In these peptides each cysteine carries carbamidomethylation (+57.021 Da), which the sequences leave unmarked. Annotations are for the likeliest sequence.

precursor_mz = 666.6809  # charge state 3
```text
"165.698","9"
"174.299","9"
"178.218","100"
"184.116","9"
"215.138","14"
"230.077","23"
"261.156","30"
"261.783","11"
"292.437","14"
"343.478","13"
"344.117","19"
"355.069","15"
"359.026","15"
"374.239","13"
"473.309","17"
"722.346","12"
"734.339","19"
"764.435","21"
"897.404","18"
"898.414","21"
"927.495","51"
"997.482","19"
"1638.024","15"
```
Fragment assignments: {"b2": 230.077, "y2": 261.156, "b3": 344.117, "y3": 374.239, "y4": 473.309, "y6": 764.435, "y7": 927.495}
Suggested sequence: DNNLTTGK(+114.04)IYQYVINK - very likely, 90%
PTMs: a diglycine remnant of ubiquitin on K8
Calculated monoisotopic mass: 1997.0218 Da
Precursor mass error: -0.5 ppm
Intensity explained: 36%
Bond coverage: 7 of 15
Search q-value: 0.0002
Protein match: CTP synthase 1 (CTPS1, P17812)
Taxon: Homo sapiens

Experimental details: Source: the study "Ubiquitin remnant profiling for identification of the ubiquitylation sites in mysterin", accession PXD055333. The sample under study is from Homo sapiens. The sample: strain: HEK293T; material: cells; genotype: mysterin wild type overexpression; extract: K-ε-GG ubiquitin remnant peptide enrichment. The peptides come from proteins digested with trypsin. Spectra were recorded on Orbitrap Fusion Lumos using HCD fragmentation.